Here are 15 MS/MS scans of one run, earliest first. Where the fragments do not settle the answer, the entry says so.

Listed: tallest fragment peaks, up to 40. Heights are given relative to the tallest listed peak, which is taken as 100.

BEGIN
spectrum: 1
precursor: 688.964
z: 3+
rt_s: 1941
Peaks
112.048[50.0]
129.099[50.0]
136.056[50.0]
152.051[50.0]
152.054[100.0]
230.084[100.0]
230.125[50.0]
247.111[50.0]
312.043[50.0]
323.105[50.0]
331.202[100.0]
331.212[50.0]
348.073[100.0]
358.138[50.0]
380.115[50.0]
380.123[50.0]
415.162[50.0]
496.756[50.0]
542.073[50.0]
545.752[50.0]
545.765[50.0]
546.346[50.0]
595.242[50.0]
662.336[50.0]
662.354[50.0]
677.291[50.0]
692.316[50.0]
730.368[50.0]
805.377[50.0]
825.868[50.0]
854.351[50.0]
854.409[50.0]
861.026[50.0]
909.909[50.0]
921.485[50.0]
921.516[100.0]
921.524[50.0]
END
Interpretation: DNQGTQTDDAGGGRPPS[Phospho]PSK
Reliability: probable, 85%
Also possible: other, outside chance, 15%
Assignments: 331.202 y3; 358.138 b3; 415.162 b4; 545.752 y11^2; 595.242 y5; 662.336 y14-H3PO4^2; 692.316 y6; 805.377 y17-H3PO4^2; 825.868 y16^2; 909.909 y18-NH3^2; 921.485 y10-H3PO4

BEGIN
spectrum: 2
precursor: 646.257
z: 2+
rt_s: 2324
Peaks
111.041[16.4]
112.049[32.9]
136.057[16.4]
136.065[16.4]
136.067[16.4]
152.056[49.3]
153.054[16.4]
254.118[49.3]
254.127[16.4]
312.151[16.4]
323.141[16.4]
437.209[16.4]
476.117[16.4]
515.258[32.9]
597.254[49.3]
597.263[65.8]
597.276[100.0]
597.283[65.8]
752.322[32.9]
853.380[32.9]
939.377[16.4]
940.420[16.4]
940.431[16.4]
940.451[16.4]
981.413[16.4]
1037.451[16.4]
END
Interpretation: S[Phospho]PSSTNNSFDR
Reliability: favoured, 80%
Also possible: SPS[Phospho]STNNSFDR, outside chance, 10%
Too few site-determining ions to place the modification firmly.
Assignments, taking the likeliest candidate: 254.118 b3-H3PO4; 437.209 y3; 597.263 precursor-H3PO4^2; 752.322 y6; 853.380 y7; 940.420 y8

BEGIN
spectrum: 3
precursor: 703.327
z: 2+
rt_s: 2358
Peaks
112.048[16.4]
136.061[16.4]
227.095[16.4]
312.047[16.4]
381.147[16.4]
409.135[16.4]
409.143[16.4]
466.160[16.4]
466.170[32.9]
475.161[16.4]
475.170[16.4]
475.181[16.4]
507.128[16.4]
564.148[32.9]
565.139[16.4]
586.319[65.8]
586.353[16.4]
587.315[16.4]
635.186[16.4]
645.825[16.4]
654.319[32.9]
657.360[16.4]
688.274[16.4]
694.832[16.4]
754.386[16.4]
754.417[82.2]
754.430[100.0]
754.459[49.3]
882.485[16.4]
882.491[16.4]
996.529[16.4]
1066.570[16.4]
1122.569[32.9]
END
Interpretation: QGGS[Phospho]GGGAPAPVSAGR
Reliability: probable, 90%
Also possible: n/a
Assignments: 507.128 b6-NH3; 564.148 b7-NH3; 586.319 y6; 635.186 b8-NH3; 654.319 precursor-H3PO4^2; 657.360 y7; 754.417 y8; 882.485 y10; 996.529 y12; 1122.569 y14-H3PO4

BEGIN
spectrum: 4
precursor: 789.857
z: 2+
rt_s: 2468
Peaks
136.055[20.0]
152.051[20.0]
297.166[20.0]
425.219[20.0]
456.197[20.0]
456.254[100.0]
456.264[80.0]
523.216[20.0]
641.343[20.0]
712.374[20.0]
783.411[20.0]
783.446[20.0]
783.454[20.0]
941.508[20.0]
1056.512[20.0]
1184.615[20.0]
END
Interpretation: S[Phospho]LNGADGTAAGQPPSR
Reliability: probable, 90%
Also possible: n/a
Assignments: 425.219 b5-H3PO4; 456.254 y4; 641.343 y6; 712.374 y7; 783.411 y8; 1056.512 y11

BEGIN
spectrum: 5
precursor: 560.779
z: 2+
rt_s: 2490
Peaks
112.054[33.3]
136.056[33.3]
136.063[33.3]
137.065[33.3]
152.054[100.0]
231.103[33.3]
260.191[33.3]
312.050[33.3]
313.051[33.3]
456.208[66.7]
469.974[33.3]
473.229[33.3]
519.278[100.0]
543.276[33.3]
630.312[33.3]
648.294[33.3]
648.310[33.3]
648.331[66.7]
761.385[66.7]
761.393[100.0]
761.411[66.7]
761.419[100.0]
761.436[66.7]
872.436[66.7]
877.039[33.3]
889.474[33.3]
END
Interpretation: SGSQLESGDLK
Reliability: probable, 90%
Also possible: n/a
Assignments: 456.208 b5-NH3; 473.229 b5; 519.278 y5; 630.312 y6-H2O; 648.310 y6; 761.411 y7; 872.436 y8-NH3; 889.474 y8

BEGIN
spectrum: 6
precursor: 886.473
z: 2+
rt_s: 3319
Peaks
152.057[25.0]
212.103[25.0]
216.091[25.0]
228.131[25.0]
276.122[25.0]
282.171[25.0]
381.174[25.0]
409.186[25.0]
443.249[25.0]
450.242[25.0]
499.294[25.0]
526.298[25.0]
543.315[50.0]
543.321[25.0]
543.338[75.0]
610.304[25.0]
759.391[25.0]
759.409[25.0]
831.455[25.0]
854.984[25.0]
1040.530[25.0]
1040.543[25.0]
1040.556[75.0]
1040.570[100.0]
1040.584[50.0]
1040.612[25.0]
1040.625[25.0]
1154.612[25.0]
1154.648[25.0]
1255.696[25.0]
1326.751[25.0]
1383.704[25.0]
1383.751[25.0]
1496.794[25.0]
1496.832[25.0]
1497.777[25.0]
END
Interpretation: KM[Oxidation]IGATNPLASEPGTIR
Reliability: probable, 90%
Also possible: n/a
Assignments: 526.298 y5-NH3; 543.321 y5; 759.391 y7; 1040.570 y10; 1154.612 y11; 1383.704 b14; 1496.794 y15

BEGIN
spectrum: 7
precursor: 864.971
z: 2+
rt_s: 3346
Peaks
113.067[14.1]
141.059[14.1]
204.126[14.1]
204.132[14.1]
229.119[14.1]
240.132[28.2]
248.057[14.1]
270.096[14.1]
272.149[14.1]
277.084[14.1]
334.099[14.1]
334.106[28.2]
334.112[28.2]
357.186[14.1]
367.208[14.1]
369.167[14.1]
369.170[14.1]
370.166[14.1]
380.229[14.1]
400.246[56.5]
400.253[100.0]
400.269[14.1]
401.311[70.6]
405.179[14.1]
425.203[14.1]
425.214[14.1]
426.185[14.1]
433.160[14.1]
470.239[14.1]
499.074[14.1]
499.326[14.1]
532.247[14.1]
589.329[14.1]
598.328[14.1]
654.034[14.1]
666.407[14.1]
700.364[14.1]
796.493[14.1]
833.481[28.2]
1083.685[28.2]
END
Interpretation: GM[Oxidation]EVVDTGKPLSVPVGK
Reliability: probable, 90%
Also possible: n/a
Assignments: 204.132 y2; 334.106 b3; 400.253 y4; 499.326 y5; 532.247 b5; 796.493 y8

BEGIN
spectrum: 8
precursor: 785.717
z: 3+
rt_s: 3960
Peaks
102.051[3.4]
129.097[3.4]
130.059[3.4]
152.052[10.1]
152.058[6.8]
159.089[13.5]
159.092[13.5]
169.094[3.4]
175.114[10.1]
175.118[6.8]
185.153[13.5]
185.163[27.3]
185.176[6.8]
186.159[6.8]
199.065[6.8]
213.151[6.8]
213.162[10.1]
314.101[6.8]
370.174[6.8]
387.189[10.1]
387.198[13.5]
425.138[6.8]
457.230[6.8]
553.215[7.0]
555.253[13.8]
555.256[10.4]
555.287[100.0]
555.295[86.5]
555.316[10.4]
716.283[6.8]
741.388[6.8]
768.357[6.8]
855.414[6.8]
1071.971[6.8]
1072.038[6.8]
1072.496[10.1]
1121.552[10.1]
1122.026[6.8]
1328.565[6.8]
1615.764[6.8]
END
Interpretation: IVEDSEILKEDDNNWPAPDR
Reliability: probable, 90%
Also possible: n/a
Assignments: 159.092 immonium W; 175.118 y1; 185.163 a2; 213.162 b2; 370.174 y3-NH3; 387.198 y3; 457.230 b4; 555.287 y5; 855.414 y7; 1071.971 y18^2; 1328.565 y11

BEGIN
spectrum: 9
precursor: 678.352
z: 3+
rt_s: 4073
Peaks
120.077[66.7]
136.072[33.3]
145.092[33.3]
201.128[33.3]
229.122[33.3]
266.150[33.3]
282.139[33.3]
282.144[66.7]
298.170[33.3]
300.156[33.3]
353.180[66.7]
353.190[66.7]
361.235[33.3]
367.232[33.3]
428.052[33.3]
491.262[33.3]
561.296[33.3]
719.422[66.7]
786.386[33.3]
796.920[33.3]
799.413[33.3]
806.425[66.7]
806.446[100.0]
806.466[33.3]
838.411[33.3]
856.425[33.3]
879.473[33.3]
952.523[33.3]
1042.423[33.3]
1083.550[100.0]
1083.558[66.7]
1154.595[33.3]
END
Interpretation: EVAAAPPATAAGGYSGPGFTIK
Reliability: probable, 90%
Also possible: n/a
Assignments: 201.128 a2; 229.122 b2; 266.150 int APP; 282.144 b3-H2O; 300.156 b3; 353.180 b4-H2O; 719.422 y7; 806.446 y8; 879.473 b10; 952.523 y21^2; 1083.550 y11; 1154.595 y12

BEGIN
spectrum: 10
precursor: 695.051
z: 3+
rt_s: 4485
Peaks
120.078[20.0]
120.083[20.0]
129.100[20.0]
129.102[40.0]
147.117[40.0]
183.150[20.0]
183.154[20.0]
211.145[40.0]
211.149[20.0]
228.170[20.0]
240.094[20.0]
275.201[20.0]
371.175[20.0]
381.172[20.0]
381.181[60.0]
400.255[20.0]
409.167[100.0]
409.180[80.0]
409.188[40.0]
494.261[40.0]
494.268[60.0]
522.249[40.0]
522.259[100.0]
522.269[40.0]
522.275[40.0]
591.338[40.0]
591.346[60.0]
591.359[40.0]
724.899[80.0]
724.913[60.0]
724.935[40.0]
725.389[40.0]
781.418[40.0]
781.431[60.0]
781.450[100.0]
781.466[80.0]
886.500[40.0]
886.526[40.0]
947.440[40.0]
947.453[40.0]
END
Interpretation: [Gln->pyro-Glu]-QEAPLITDRFNALEQVKK
Reliability: uncertain, 60%
Also possible: other, uncertain, 40%
Assignments: 120.083 immonium F; 129.102 y1-H2O; 275.201 y2; 381.172 a4; 409.167 b4; 522.259 b5; 591.338 y15^3; 724.899 y12^2; 781.431 y13^2; 886.500 y15^2

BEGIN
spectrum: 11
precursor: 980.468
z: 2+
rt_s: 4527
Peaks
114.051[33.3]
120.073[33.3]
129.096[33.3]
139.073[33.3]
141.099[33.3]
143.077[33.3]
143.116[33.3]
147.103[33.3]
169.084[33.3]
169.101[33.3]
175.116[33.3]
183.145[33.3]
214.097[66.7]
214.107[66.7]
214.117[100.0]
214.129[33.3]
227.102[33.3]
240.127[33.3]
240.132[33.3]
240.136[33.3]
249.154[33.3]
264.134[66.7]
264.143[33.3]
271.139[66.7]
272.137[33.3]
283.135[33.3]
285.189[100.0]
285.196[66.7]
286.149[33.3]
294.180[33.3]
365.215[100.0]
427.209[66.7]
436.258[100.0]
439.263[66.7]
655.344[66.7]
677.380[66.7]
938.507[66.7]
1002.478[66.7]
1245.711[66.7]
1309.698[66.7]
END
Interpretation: AAAVGGGS[Phospho]PPLNFM[Oxidation]SAAAFK
Reliability: probable, 90%
Also possible: n/a
Assignments: 214.117 b3; 271.139 int VGGG; 294.180 y2; 365.215 y3; 436.258 y4; 655.344 y12^2; 1002.478 y9

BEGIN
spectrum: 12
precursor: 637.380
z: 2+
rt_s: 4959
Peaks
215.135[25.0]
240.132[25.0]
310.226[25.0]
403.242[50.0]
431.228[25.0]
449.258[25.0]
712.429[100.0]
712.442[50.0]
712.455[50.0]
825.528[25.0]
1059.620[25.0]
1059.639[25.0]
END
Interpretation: ITFSLPVINAAK
Reliability: probable, 90%
Also possible: n/a
Assignments: 215.135 b2; 431.228 b4-H2O; 712.442 y7; 825.528 y8; 1059.620 y10

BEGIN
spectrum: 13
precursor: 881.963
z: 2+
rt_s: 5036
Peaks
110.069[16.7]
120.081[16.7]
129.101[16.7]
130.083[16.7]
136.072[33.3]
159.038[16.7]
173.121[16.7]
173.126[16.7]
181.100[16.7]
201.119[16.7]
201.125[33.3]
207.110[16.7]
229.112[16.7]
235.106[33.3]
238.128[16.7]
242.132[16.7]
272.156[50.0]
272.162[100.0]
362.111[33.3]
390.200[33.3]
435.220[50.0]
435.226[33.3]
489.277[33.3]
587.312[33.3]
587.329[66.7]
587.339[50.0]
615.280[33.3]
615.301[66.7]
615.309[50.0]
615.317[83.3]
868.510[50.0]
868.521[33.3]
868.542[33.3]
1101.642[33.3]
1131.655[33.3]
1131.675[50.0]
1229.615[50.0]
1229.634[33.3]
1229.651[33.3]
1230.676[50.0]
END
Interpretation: SLAYVPPS[Phospho]PALPAPFR
Reliability: probable, 90%
Also possible: n/a
Assignments: 120.081 immonium F; 201.125 b2; 272.162 b3; 362.111 int PPS[Phospho]; 435.226 b4; 587.329 y5; 615.309 y11^2; 868.510 y8; 1229.615 y11

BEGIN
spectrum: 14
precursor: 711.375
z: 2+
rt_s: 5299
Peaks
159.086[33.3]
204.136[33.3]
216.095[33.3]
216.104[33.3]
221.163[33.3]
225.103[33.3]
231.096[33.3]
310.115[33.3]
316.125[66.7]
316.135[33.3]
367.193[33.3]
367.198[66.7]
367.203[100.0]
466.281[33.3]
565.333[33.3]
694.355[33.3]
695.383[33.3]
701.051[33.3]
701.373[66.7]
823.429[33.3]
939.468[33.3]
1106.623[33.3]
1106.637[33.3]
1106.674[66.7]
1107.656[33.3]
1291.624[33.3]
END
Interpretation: WEGLLEEVVYGK
Reliability: probable, 90%
Also possible: n/a
Assignments: 204.136 y2; 316.125 b2; 367.198 y3; 565.333 y5; 823.429 y7; 1106.623 y10

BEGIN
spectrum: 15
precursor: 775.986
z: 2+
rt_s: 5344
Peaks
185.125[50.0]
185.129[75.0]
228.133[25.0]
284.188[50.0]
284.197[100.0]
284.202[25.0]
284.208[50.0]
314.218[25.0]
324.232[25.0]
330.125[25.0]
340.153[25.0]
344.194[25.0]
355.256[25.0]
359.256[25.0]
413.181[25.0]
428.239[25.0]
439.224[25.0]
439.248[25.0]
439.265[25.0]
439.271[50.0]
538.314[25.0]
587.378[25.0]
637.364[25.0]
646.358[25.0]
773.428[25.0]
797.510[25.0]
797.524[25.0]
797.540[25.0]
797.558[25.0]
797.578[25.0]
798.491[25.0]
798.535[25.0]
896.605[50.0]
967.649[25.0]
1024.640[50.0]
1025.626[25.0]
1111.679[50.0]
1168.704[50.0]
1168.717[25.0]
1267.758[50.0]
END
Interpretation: ALVVGSGAVPIIDVLK
Reliability: probable, 90%
Also possible: n/a
Assignments: 185.129 b2; 228.133 int GAV; 284.197 b3; 587.378 y5; 637.364 b8-H2O; 797.510 y7; 1024.640 y10; 1111.679 y11; 1168.704 y12; 1267.758 y13

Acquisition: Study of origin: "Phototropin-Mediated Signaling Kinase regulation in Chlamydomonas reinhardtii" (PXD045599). The sample derives from Chlamydomonas reinhardtii. Phosphoproteomics of Chlamydomonas reinhardtii wild type and phototropin mutant cells to find kinases in the phototropin signaling pathway. Cells were dark acclimated and then exposed to blue light. Proteolytic enzyme: trypsin. Run on TripleTOF 5600.